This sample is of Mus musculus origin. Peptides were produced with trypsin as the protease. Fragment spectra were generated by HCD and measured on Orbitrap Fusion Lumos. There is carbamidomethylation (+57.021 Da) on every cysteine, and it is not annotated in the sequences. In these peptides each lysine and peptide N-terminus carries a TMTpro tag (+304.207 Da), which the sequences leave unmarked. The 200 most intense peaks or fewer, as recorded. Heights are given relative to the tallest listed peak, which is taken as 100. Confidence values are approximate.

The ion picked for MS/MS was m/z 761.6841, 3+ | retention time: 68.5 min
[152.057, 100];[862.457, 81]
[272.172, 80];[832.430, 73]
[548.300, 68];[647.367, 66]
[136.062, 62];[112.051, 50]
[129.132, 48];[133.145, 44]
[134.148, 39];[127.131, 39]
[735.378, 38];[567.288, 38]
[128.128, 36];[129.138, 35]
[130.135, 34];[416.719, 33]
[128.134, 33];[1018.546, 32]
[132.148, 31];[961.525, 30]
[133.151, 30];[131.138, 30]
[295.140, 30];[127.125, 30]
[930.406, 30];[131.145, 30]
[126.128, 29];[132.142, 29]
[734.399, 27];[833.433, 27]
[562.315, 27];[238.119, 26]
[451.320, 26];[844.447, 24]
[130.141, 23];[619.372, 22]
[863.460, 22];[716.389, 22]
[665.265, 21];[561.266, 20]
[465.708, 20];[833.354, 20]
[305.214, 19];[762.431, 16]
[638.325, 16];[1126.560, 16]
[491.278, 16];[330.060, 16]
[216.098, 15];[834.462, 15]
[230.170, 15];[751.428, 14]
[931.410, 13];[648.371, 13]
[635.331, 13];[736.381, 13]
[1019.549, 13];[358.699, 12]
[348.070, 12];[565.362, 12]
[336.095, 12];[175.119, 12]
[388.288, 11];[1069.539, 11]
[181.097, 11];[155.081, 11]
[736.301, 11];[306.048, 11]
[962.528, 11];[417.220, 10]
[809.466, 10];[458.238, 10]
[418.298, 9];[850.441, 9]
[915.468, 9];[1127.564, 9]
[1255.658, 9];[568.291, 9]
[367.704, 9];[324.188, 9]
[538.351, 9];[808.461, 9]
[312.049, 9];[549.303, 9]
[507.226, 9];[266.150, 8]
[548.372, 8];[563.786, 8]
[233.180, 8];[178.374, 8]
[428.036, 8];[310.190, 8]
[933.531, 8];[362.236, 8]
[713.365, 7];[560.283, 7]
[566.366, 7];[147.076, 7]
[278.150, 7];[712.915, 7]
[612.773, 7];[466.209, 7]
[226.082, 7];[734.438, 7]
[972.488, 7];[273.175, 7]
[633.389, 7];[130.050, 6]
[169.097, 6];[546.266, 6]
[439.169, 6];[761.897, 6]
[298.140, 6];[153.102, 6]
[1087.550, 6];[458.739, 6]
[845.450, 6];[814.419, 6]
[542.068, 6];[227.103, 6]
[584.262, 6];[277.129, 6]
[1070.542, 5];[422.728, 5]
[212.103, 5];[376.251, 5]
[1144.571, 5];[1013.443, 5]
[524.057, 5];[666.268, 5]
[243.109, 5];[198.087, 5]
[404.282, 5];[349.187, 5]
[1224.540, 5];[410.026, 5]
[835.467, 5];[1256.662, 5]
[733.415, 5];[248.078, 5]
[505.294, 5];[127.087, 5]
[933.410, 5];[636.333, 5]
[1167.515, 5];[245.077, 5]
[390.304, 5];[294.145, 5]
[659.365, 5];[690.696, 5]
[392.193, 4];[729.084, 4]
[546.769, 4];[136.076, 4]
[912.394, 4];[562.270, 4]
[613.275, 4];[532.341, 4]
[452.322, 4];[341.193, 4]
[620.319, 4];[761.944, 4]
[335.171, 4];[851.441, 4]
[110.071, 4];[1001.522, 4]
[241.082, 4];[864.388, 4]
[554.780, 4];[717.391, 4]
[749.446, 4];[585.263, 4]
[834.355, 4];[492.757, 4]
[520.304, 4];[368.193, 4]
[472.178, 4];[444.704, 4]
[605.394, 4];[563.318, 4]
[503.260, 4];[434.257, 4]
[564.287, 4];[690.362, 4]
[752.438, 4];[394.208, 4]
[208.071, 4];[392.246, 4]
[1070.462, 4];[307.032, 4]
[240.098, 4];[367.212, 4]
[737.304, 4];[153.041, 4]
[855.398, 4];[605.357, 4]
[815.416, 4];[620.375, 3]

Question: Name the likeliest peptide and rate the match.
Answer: GEGVSQVGPGT(+79.97)PPAPES(+79.97)PR, probability 99%

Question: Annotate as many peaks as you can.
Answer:
  175.119 y1+
  272.172 y2+
  439.169 y3+
  665.265 y5+
  736.301 y6+
  833.354 y7+
  930.406 y8+
  465.708 y8++
  362.236 b1+
  491.278 b2+
  548.300 b3+
  647.367 b4+
  734.399 b5+
  862.457 b6+
  961.525 b7+
  1018.546 b8+
  341.193 y3-H3PO4+
  567.288 y5-H3PO4+
  638.325 y6-H3PO4+
  735.378 y7-H3PO4+
  368.193 y7-H3PO4++
  832.430 y8-H3PO4+
  912.394 y8-H2O+
  416.719 y8-H3PO4++
  1013.443 y9-H3PO4+
  507.226 y9-H3PO4++
  1070.462 y10-H3PO4+
  1167.515 y11-H3PO4+
  584.262 y11-H3PO4++
  1224.540 y12-H3PO4+
  612.773 y12-H3PO4++
  716.389 b5-H2O+
  844.447 b6-H2O+
  1001.522 b8-NH3+
  1255.658 b11-H3PO4+
  520.304 a3+
  619.372 a4+
  834.462 a6+
  933.531 a7+
  127.087 internal-GP-CO
  155.081 internal-GP
  169.097 internal-PA
  198.087 internal-SQ-H2O
  212.103 internal-GPG
  216.098 internal-SQ
  227.103 internal-PE
  266.150 internal-PPA
  298.140 internal-APE
  336.095 internal-PGT(+79.97)
  305.214 cleaved tag
  126.128 reporter ion
  127.125 reporter ion
  127.131 reporter ion
  128.128 reporter ion
  128.134 reporter ion
  129.132 reporter ion
  129.138 reporter ion
  130.135 reporter ion
  130.141 reporter ion
  131.138 reporter ion
  131.145 reporter ion
  132.142 reporter ion
  132.148 reporter ion
  133.145 reporter ion
  133.151 reporter ion
  134.148 reporter ion
  273.175 y2+ M+1
  417.220 y8-H3PO4++ M+1
  466.209 y8++ M+1
  549.303 b3+ M+1
  568.291 y5-H3PO4+ M+1
  613.275 y12-H3PO4++ M+1
  620.375 a4+ M+1
  648.371 b4+ M+1
  666.268 y5+ M+1
  717.391 b5-H2O+ M+1
  736.381 y7-H3PO4+ M+1
  737.304 y6+ M+1
  833.433 y8-H3PO4+ M+1
  834.355 y7+ M+1
  835.467 a6+ M+1
  845.450 b6-H2O+ M+1
  863.460 b6+ M+1
  931.410 y8+ M+1
  962.528 b7+ M+1
  1019.549 b8+ M+1
  1256.662 b11-H3PO4+ M+1

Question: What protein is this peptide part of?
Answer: 182 kDa tankyrase-1-binding protein (Tnks1bp1, P58871), residues 523 to 541.

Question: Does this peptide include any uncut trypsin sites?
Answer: Missed sites: 0.

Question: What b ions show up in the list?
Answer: b1, b2, b3, b4, b5, b6, b7 and b8.

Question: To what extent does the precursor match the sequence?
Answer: theoretical_mz=761.6841; error=-0.1 ppm.